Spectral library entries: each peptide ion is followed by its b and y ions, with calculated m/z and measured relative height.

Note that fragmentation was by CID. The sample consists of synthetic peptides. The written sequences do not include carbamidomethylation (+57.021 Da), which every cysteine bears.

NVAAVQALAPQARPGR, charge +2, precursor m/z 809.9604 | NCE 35
285.156 / 21% b3, 329.193 / 40% y3, 356.193 / 28% b4, 426.744 / 14% y8²⁺,
455.261 / 15% b5, 483.286 / 9% y9²⁺, 485.294 / 11% y4, 518.804 / 9% y10²⁺,
556.331 / 10% y5, 582.833 / 11% y11²⁺, 583.320 / 15% b6, 632.368 / 23% y12²⁺,
654.357 / 26% b7, 667.886 / 14% y13²⁺, 684.390 / 10% y6, 694.394 / 16% b14²⁺,
703.405 / 47% y14²⁺, 722.905 / 25% b15²⁺, 752.939 / 27% y15²⁺, 767.441 / 36% b8,
781.443 / 100% y7, 838.478 / 22% b9, 852.480 / 40% y8, 935.531 / 2% b10,
965.564 / 26% y9, 1036.601 / 22% y10, 1063.589 / 2% b11, 1134.627 / 2% b12,
1164.660 / 22% y11, 1263.728 / 11% y12, 1290.728 / 52% b13, 1334.765 / 7% y13,
1405.802 / 4% y14, 1444.802 / 15% b15

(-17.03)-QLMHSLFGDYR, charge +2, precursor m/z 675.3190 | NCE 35
338.182 / 100% y2, 453.209 / 2% y3, 493.223 / 19% b4, 497.741 / 13% y8²⁺,
510.231 / 12% y4, 563.261 / 8% y9²⁺, 580.255 / 16% b5, 657.299 / 35% y5,
693.339 / 9% b6, 770.383 / 17% y6, 840.407 / 15% b7, 857.415 / 43% y7,
897.429 / 2% b8, 994.474 / 14% y8, 1012.456 / 94% b9, 1175.519 / 2% b10

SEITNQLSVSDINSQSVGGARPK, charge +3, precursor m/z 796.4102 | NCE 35
330.166 / 4% b3, 431.214 / 3% b4, 493.773 / 1% y10²⁺, 528.325 / 2% y5,
545.257 / 2% b5, 550.794 / 3% y11²⁺, 585.347 / 2% y6, 607.336 / 3% y12²⁺,
664.849 / 11% y13²⁺, 673.315 / 5% b6, 684.415 / 1% y7, 708.365 / 22% y14²⁺,
757.900 / 14% y15²⁺, 771.447 / 4% y8, 786.399 / 12% b7, 801.416 / 8% y16²⁺,
857.958 / 52% y17²⁺, 873.431 / 2% b8, 899.506 / 2% y9, 921.987 / 26% y18²⁺,
972.500 / 1% b9, 979.008 / 49% y19²⁺, 986.538 / 2% y10, 1029.532 / 100% y20²⁺,
1086.074 / 43% y21²⁺, 1100.581 / 2% y11

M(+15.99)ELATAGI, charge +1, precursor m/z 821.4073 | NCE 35
260.160 / 1% y3, 277.085 / 5% b2, 361.208 / 3% y4, 390.169 / 30% b3,
432.245 / 10% y5, 461.206 / 36% b4, 545.329 / 12% y6, 562.254 / 32% b5,
633.291 / 100% b6, 674.372 / 1% y7, 690.313 / 45% b7

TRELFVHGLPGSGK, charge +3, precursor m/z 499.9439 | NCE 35
147.113 / 2% y1, 204.134 / 3% y2, 223.124 / 2% y5²⁺, 258.156 / 2% b2,
291.166 / 3% y3, 308.177 / 4% y7²⁺, 324.179 / 1% b5²⁺, 348.188 / 2% y4,
373.713 / 1% b6²⁺, 376.706 / 89% y8²⁺, 387.199 / 7% b3, 426.240 / 5% y9²⁺,
442.243 / 57% b7²⁺, 445.241 / 65% y5, 470.754 / 100% b8²⁺, 527.296 / 30% b9²⁺,
556.317 / 6% y11²⁺, 558.325 / 12% y6, 575.822 / 4% b10²⁺, 604.333 / 6% b11²⁺,
615.346 / 100% y7, 620.838 / 6% y12²⁺, 647.351 / 28% b5, 676.359 / 16% b13²⁺,
746.420 / 99% b6, 752.405 / 23% y8, 851.473 / 1% y9, 883.478 / 2% b7,
940.500 / 2% b8, 1053.584 / 9% b9

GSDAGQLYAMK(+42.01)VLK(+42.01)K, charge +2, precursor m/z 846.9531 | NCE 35
317.218 / 19% y2, 331.125 / 2% b4, 388.146 / 2% b5, 430.302 / 20% y3,
516.205 / 8% b6, 529.371 / 28% y4, 582.771 / 2% b11²⁺, 629.289 / 17% b7,
632.306 / 2% b12²⁺, 653.384 / 2% y10²⁺, 681.894 / 13% y11²⁺, 699.476 / 28% y5,
717.413 / 10% y12²⁺, 773.900 / 15% b14²⁺, 774.926 / 16% y13²⁺, 792.352 / 28% b8,
830.517 / 38% y6, 863.389 / 12% b9, 901.554 / 74% y7, 994.430 / 16% b10,
1064.617 / 100% y8, 1164.535 / 18% b11, 1177.701 / 39% y9, 1263.604 / 30% b12,
1305.760 / 7% y10, 1362.781 / 10% y11, 1376.688 / 24% b13, 1546.793 / 39% b14

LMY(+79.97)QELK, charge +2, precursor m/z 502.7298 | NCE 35
147.113 / 2% y1, 245.132 / 13% b2, 260.197 / 15% y2, 380.667 / 1% y5²⁺,
389.239 / 2% y3, 446.188 / 14% y6²⁺, 488.161 / 7% b3, 517.298 / 5% y4,
616.220 / 2% b4, 745.263 / 16% b5, 760.328 / 100% y5, 858.347 / 6% b6,
891.368 / 21% y6

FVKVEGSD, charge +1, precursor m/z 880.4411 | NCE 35
278.098 / 3% y3, 375.239 / 20% b3, 407.141 / 2% y4, 474.307 / 73% b4,
506.209 / 10% y5, 603.350 / 100% b5, 634.304 / 63% y6, 660.372 / 43% b6,
733.373 / 45% y7, 747.404 / 70% b7

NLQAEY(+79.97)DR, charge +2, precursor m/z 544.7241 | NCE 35
175.119 / 1% y1, 228.134 / 18% b2, 290.146 / 3% y2, 331.613 / 2% y4²⁺,
356.193 / 31% b3, 427.230 / 16% b4, 431.161 / 30% y6²⁺, 487.703 / 16% y7²⁺,
533.176 / 17% y3, 556.273 / 4% b5, 662.218 / 30% y4, 733.255 / 100% y5,
799.302 / 2% b6, 861.314 / 16% y6, 914.329 / 3% b7

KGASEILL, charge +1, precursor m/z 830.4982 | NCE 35
257.161 / 1% b3, 344.193 / 1% b4, 473.235 / 12% b5, 586.320 / 55% b6,
699.404 / 100% b7, 702.403 / 2% y7

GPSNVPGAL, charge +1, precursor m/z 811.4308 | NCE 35
356.156 / 3% b4, 357.213 / 89% y4, 455.225 / 100% b5, 456.282 / 11% y5,
552.278 / 4% b6, 570.325 / 2% y6, 609.299 / 7% b7, 680.336 / 67% b8